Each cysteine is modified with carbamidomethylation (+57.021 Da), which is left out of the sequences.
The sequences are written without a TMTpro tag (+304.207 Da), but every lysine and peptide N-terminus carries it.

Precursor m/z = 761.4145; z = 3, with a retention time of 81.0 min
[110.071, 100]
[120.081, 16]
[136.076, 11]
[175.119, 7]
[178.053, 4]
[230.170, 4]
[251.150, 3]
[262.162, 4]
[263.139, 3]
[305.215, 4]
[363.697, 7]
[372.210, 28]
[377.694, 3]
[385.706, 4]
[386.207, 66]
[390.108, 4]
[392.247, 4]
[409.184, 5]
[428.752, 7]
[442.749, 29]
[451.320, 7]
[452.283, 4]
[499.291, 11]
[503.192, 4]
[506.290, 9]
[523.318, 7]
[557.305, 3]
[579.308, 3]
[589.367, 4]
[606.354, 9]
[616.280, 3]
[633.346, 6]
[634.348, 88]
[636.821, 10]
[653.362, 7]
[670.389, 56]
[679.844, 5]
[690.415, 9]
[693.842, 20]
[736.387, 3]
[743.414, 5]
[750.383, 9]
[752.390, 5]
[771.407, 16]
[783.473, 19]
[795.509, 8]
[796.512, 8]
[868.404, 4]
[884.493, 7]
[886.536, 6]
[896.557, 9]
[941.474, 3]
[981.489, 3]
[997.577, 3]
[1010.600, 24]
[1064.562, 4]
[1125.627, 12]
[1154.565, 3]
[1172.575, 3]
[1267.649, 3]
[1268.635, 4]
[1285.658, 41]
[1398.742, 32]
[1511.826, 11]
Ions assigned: 670.389 = y6+ | 783.473 = y7+ +L | 896.557 = y8+ +L | 1010.600 = y9+ +N | 1125.627 = y10+ +D | 1285.658 = y11+ +C | 1398.742 = y12+ +I | 1511.826 = y13+ +L | 392.247 = b1+ +S | 506.290 = b2+ +N | 634.348 = b3+ +Q | 771.407 = b4+ +H | 386.207 = b4++ | 884.493 = b5+ +L | 442.749 = b5++ | 997.577 = b6+ +I | 499.291 = b6++ | 579.308 = b7++ +C | 636.821 = b8++ +D | 693.842 = b9++ +N | 750.383 = b10++ +L | 653.362 = y6-NH3+ | 1267.649 = y11-H2O+ | 1268.635 = y11-NH3+ | 377.694 = b4-NH3++ | 606.354 = a3+ | 743.414 = a4+ | 251.150 = internal HL | 390.108 = internal CDN | 503.192 = internal ICDN | 110.071 = Imm-H | 305.215 = intact tag
Best match: SNQHLICDNLLPGRDLL, very high, 99%
PTMs: only the fixed ones; Calculated mass: 2281.2173 Da; Matched intensity: 76%; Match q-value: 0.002; Protein match: Ryanodine receptor 2 (Ryr2, E9Q401); Location: 627-643; Species: Mus musculus; Residues the ladder does not order: P12-L17

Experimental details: Species in the dataset: Acyrthosiphon pisum and Mus musculus. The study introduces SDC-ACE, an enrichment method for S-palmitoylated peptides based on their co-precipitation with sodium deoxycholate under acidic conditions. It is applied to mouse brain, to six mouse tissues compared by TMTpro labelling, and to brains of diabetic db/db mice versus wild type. Experimental condition: material: tissue membrane protein fraction (pooled TMT mix of six tissues); tmt channels: kidney, heart, brain, liver, brown adipose tissue, white adipose tissue (2 replicates each), tissue mixture; extract: SDC-ACE enriched de-palmitoylated peptides; method: TMTpro labelling, high pH RP fractionation, Orbitrap Exploris 480, HCD; fraction: high pH fraction 05. The proteins underwent trypsin digestion. Fragmentation method: HCD.